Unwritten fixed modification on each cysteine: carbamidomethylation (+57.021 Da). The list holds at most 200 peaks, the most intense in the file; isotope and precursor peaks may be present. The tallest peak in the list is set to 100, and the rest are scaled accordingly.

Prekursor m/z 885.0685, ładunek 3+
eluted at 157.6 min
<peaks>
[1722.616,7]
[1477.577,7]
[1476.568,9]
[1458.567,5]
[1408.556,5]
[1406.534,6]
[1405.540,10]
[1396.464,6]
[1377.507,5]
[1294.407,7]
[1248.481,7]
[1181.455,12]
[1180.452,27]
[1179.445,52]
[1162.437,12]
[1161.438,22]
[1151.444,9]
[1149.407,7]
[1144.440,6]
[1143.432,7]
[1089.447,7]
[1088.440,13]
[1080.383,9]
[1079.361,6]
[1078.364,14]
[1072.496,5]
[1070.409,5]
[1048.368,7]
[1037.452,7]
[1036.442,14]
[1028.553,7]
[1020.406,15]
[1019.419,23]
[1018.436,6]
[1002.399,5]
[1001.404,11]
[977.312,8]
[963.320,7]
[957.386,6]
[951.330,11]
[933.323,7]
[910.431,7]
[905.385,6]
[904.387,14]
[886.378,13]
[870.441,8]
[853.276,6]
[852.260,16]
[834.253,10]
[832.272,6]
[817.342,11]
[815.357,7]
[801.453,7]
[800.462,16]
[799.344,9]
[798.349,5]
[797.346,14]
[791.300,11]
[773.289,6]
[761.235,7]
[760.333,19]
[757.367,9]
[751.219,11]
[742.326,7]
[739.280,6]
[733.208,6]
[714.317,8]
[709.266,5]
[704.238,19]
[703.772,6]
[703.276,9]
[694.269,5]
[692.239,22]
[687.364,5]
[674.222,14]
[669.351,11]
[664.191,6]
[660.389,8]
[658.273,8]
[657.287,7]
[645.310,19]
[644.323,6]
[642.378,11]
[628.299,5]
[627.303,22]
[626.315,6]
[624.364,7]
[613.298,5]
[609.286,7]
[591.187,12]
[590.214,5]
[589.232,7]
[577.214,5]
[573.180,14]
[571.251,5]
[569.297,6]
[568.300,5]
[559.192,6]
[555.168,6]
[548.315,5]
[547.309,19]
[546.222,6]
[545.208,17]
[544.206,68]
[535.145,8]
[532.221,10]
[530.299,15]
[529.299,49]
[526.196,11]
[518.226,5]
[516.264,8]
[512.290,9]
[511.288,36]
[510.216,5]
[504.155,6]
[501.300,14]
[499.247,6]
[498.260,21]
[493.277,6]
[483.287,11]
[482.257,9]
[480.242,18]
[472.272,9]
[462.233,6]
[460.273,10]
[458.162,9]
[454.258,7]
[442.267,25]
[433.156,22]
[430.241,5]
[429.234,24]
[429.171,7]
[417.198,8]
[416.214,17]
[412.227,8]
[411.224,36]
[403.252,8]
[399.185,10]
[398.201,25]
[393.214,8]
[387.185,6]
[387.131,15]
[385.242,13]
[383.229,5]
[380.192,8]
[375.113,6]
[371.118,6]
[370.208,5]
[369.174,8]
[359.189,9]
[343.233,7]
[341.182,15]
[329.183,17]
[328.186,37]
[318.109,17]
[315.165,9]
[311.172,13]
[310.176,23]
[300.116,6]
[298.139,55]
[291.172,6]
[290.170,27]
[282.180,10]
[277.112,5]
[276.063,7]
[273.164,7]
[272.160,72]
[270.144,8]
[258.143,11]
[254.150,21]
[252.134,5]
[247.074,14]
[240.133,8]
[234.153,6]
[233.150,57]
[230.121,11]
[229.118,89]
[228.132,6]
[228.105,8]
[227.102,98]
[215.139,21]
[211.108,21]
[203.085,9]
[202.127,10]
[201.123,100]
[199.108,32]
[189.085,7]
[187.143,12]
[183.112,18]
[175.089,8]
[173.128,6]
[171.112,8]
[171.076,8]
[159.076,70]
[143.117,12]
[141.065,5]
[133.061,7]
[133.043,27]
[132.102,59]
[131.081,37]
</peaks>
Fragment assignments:
ion	m/z
a2	201.123
int. PE	227.102
b2	229.118
y3-H2O	272.160
int. GT	159.076
int. PEAMD	544.206
y1	132.102
y2	233.150
int. PEA	298.139
b11	1179.445
y6-H2O	529.299
b3	328.186
int. GT-CO	131.081
b4-H2O	411.224
int. PE-CO	199.108
C(cam) immonium	133.043
b11 M+1	1180.452
y3	290.170
y5-H2O	442.267
b4	429.234
b10	1019.419
b3-H2O	310.176
b6-H2O	627.303
b11-H2O	1161.438
int. TSED	433.156
y2-H2O	215.139
b2-H2O	211.108
b5-H2O	498.260
b6	645.310
b7	760.333
y6	547.309
int. GIGT	329.183
int. AMD	318.109
int. PEAMD M+1	545.208
int. CPE	387.131
y6-H2O M+1	530.299
b9	904.387
int. MD	247.074
y4-H2O	385.242
b11-H2O M+1	1162.437
int. LG-CO	143.117
b11 M+2	1181.455
b10-H2O	1001.404
y7-H2O	642.378
b2 M+1	230.121
int. LSG	258.143
y5	460.273
b13	1405.540
a2 M+1	202.127
b14	1476.568
a11	1151.444
int. SGIG	315.165
int. AM	203.085
b8-H2O	799.344
int. GTLS	359.189
int. LSG-H2O	240.133
int. TS-H2O	171.076
y4	403.252
b4-H2O M+1	412.227
int. PE M+1	228.105
b5	516.264
int. AM-CO	175.089
int. LG	171.112
int. VTSE	417.198
y7	660.389
b14 M+1	1477.577
int. PEAMDL	657.287
int. TS	189.085
y11-H2O	1028.553
y3-H2O M+1	273.164
b7-H2O	742.326
int. DC	276.063
b9 M+1	905.385
int. GIG	228.132
y2 M+1	234.153
int. DLGT	387.185
y3 M+1	291.172
b13 M+1	1406.534
int. DGSD	375.113
b4 M+1	430.241
b14-H2O	1458.567
y6 M+1	548.315
b10-H2O M+1	1002.399
int. GT-H2O	141.065
ID: EVVTSEDGSDCPEAMDLGTLSGIGTL
Confidence in the match: secure
Modified residues: only the fixed ones
Elemental formula: C108H177N27O46S2
Precursor error: +2.0 ppm
Explained intensity: 63%
Bond coverage: 18 of 25
Source protein: Fibrinogen alpha chain (FGA, P02671)
Position in protein: 481-506
Precursor neutral mass: 2652.184 Da
Stretches of unproven order: E1-V2, G8-S9, P12-E13, M15-T19

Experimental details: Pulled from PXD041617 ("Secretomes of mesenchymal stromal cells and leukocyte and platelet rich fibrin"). Taxonomy: Homo sapiens. Recorded for this sample: material: L-PRF conditioned medium; extract: conditioned medium, 3 kDa ultrafiltration. Protease used: trypsin. Mass spectrometer: LTQ Orbitrap Elite. Fragmentation method: HCD.